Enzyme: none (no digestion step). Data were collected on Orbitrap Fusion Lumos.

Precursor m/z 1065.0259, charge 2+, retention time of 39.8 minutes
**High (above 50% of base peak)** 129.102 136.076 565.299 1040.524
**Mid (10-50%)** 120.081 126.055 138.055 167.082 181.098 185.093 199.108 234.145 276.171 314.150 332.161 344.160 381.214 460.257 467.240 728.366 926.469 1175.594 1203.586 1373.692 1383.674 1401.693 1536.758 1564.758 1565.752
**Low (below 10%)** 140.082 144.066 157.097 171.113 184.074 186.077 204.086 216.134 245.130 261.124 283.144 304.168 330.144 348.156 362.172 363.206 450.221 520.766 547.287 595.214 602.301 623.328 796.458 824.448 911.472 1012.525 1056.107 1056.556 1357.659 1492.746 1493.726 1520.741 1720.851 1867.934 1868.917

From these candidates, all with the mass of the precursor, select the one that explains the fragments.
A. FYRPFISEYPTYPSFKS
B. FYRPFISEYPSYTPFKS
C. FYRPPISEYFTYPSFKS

A fits best.

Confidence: 99%
What each peak is:
y5: 565.299
immonium Y: 136.076
b8: 1040.524
internal FK: 276.171
a12: 1536.758
b9: 1203.586
internal PSFK: 460.257
y2: 234.145
immonium F: 120.081
internal PSF-H2O: 314.150
y13: 1565.752
b3: 467.240
b12: 1564.758
internal PSF: 332.161
b11: 1401.693
internal PS: 185.093
internal PS-H2O: 167.082
y3: 381.214
a9: 1175.594
internal PT-H2O: 181.098
a11: 1373.692
y8: 926.469
y6: 728.366
b11-H2O: 1383.674
internal PT: 199.108
internal YPT-H2O: 344.160
b6: 824.448
a8: 1012.525
y3-H2O: 363.206
a2: 283.144
y5-H2O: 547.287
internal PT-CO: 171.113
b9++: 602.301
internal PF: 245.130
a6: 796.458
internal YPT: 362.172
internal PS-CO: 157.097
b8++: 520.766
b7: 911.472
y2-H2O: 216.134
internal YPS: 348.156
internal YPS-H2O: 330.144
b3-NH3: 450.221
internal YP: 261.124